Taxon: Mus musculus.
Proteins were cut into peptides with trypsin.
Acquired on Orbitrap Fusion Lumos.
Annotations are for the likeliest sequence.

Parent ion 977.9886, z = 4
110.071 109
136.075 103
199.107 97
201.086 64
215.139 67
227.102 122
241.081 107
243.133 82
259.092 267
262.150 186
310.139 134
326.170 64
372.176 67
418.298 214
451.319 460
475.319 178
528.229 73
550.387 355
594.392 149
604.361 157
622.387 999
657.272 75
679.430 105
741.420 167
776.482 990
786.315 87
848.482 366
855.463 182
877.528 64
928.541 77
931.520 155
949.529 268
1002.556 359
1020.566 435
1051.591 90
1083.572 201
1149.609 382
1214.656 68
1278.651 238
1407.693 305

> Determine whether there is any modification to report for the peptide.
Yes, specifically a TMTpro tag on the N-terminus and a TMTpro tag on K30.

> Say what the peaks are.
imm Y = 136.075 | TP internal = 199.107 | AE internal = 201.086 | EL-CO internal = 215.139 | PE internal = 227.102 | EE-H2O internal = 241.081 | EL internal = 243.133 | EE internal = 259.092 | PEV internal = 326.170 | EEL internal = 372.176 | b1 = 418.298 | y1 = 451.319 | b2 = 475.319 | PETAE internal = 528.229 | y2 = 550.387 | a3 = 594.392 | b3 = 622.387 | PETAEE internal = 657.272 | y3 = 679.430 | y4 = 776.482 | b5 = 848.482 | y5 = 877.528 | b6-H2O = 931.520 | b6 = 949.529 | b7-H2O = 1002.556 | b7 = 1020.566 | y7 = 1051.591 | b8 = 1149.609 | y8 = 1214.656 | b9 = 1278.651 | b10 = 1407.693

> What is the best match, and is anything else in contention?
  [+304.2071]-IGFPETAEEELEEIASENSDSIYSSTPEVK[+304.2071] 0.99

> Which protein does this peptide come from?
Serine-threonine kinase receptor-associated protein (Strap, Q9Z1Z2), residues 320 to 349.